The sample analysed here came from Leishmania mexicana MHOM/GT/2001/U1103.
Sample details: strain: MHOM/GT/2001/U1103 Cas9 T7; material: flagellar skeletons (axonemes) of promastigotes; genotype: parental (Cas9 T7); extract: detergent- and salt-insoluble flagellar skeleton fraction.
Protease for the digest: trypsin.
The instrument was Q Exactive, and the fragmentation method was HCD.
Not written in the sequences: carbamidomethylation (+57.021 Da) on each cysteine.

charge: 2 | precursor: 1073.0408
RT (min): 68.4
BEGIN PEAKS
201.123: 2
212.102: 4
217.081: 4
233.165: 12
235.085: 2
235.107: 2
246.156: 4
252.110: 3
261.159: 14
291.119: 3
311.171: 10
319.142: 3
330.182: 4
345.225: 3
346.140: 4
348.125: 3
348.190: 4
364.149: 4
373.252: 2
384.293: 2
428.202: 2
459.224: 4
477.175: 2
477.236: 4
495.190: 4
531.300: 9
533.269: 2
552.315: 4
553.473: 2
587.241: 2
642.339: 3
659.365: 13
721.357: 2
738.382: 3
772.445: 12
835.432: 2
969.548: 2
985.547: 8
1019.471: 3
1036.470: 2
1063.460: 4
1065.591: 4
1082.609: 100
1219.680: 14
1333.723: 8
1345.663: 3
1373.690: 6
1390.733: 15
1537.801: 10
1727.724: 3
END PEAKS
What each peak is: 246.156 (y2), 345.225 (y3), 531.300 (y4), 659.365 (y5), 772.445 (y6), 985.547 (y8), 1082.609 (y9), 1219.680 (y10), 1333.723 (y11), 1390.733 (y12), 1537.801 (y13), 261.159 (b2), 348.190 (b3), 477.236 (b4), 1063.460 (b9), 642.339 (y5-NH3), 1065.591 (y9-NH3), 1373.690 (y12-NH3), 330.182 (b3-H2O), 459.224 (b4-H2O), 233.165 (a2), 212.102 (int. PN), 217.081 (int. SE), 235.107 (int. FS), 252.110 (int. NH), 311.171 (int. PNV), 319.142 (int. FGN), 346.140 (int. FSE-H2O), 348.125 (int. SEM), 364.149 (int. FSE), 495.190 (int. FSEM), 552.315 (int. PNVIQ)
Candidates, best first:
#1 IFSEMFGNHPNVIQWVAR: high, 99%
Elemental formula: C99H145N27O25S
Calculated mass: 2144.0626 Da
Precursor mass error: +2.1 ppm
Bond coverage: 14 of 17
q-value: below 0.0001
From protein: Translation elongation factor 1-beta (LMXM_36_1430, E9ASR3)
Residues: 29-46
Species: Leishmania mexicana
Observed mass: 2144.067 Da
Order not fixed by the main ion series: I1-F2, N11-V12, A17-R18